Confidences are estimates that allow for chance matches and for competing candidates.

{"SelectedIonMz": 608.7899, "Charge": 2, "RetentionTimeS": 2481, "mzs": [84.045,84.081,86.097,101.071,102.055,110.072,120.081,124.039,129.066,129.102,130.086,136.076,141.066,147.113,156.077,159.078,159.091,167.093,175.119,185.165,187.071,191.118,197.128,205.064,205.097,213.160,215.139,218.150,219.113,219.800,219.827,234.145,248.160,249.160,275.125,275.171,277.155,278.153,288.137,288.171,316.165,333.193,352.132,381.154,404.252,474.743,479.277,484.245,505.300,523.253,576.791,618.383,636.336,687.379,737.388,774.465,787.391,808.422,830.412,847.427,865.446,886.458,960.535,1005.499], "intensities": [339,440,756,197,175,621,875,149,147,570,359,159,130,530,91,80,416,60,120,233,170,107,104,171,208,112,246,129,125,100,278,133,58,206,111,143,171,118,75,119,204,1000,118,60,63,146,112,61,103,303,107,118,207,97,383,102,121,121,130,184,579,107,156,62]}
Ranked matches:
#1 FGM(+15.99)GATLSGTMK (prob. 99%)
Mods: oxidation on M3
Share of listed intensity explained: 42%
Bonds covered: 8 of 11
Measured neutral mass: 1215.565 Da
Residues whose order the peaks leave open: F1-G2, S8-T10
Fragment annotation: 84.08 = Imm-K-17; 86.10 = Imm-L/I; 120.08 = Imm-F; 129.10 = y1-18; 130.09 = y1-17; 147.11 = y1; 205.10 = b2; 278.15 = y2; 352.13 = b3; 523.25 = y5; 576.79 = precursor-64(2+); 636.34 = y6; 737.39 = y7; 808.42 = y8; 847.43 = y9-18; 865.45 = y9; 1005.50 = y11-64

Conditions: The sample originates from Drosophila melanogaster. Recorded for this sample: material: flight muscle. Proteolytic enzyme: trypsin. Fragment spectra were generated by HCD and measured on Q Exactive HF.